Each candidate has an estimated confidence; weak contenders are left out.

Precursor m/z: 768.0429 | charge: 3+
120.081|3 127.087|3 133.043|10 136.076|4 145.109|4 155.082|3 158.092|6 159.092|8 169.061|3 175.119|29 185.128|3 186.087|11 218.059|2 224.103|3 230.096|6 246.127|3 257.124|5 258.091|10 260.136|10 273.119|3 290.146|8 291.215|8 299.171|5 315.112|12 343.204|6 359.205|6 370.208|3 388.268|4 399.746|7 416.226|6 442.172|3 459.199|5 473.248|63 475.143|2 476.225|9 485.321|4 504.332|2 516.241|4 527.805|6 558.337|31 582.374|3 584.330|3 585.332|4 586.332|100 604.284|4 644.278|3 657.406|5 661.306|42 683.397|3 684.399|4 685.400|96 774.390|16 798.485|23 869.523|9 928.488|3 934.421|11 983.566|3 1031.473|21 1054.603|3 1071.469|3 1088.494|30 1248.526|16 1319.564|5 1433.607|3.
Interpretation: (itraq4)-DVGGIVLANAC(cam)GPC(cam)IGQWDR (near certain)
Mods: an iTRAQ 4-plex tag on the N-terminus, carbamidomethylation on C11 and carbamidomethylation on C14
Monoisotopic mass: 2301.1116 Da
Mass error: -2.1 ppm
Source protein: Aconitate hydratase, mitochondrial (Aco2, Q99KI0)
Residues: 438-457
Species: Mus musculus
Residues whose order the peaks leave open: none
Annotation:
120.081|3[?] 127.087|3[int GP-28] 133.043|10[Imm-C(cam)] 136.076|4[?] 145.109|4[whole tag] 155.082|3[int GP] 158.092|6[y1-17] 159.092|8[Imm-W] 169.061|3[?] 175.119|29[y1] 185.128|3[int LA] 186.087|11[int AN] 218.059|2[int C(cam)G] 224.103|3[?] 230.096|6[int PC(cam)-28] 246.127|3[?] 257.124|5[int ANA] 258.091|10[int PC(cam)] 260.136|10[b1] 273.119|3[y2-17] 290.146|8[y2] 291.215|8[?] 299.171|5[int LAN] 315.112|12[int C(cam)GP] 343.204|6[?] 359.205|6[b2] 370.208|3[int LANA] 388.268|4[?] 399.746|7[?] 416.226|6[b3] 442.172|3[?] 459.199|5[y3-17] 473.248|63[b4] 475.143|2[int C(cam)GPC(cam)] 476.225|9[y3] 485.321|4[?] 504.332|2[?] 516.241|4[y8^2] 527.805|6[?] 558.337|31[a5] 582.374|3[?] 584.330|3[?] 585.332|4[?] 586.332|100[b5] 604.284|4[y4] 644.278|3[y5-17] 657.406|5[a6] 661.306|42[y5] 683.397|3[?] 684.399|4[?] 685.400|96[b6] 774.390|16[y6] 798.485|23[b7] 869.523|9[b8] 928.488|3[?] 934.421|11[y7] 983.566|3[b9] 1031.473|21[y8] 1054.603|3[b10] 1071.469|3[y9-17] 1088.494|30[y9] 1248.526|16[y10] 1319.564|5[y11] 1433.607|3[y12].

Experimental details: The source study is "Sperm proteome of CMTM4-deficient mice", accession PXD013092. Organism of origin: Mus musculus. Experimental condition: material: sperm; itraq mix: Cmtm4 knockout and wild type. Proteins were subjected to digestion with trypsin. Analysis was carried out on Q Exactive.